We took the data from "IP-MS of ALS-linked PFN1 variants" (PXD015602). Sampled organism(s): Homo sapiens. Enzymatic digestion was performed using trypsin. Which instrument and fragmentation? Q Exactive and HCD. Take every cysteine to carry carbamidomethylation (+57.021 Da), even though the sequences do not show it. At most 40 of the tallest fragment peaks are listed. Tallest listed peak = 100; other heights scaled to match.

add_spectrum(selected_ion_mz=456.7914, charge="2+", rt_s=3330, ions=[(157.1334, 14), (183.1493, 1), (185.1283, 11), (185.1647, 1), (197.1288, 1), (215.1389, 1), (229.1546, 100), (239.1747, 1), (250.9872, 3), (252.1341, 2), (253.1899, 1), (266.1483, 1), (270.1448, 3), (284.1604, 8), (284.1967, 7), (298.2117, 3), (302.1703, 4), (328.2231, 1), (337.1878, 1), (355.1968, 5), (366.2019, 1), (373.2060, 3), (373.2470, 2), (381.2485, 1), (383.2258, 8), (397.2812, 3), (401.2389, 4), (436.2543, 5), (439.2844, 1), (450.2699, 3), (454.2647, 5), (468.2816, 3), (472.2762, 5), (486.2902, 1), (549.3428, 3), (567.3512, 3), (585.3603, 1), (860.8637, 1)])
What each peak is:
229.1546 y2
328.2231 y3
185.1283 b2
284.1967 b3
472.2762 b5
585.3603 b6
454.2647 b5-H2O
567.3512 b6-H2O
157.1334 a2
197.1288 int. VP
215.1389 int. TL
284.1604 int. STL-H2O
302.1703 int. STL
401.2389 int. LVST
ID: ALVSTLVPL (prob. 99%)
Modifications: none; Explained intensity: 74%; Cleavages seen: 5 of 8; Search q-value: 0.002; Source protein: Polymeric immunoglobulin receptor (PIGR, P01833); Protein positions: 639-647; Measured neutral mass: 911.568 Da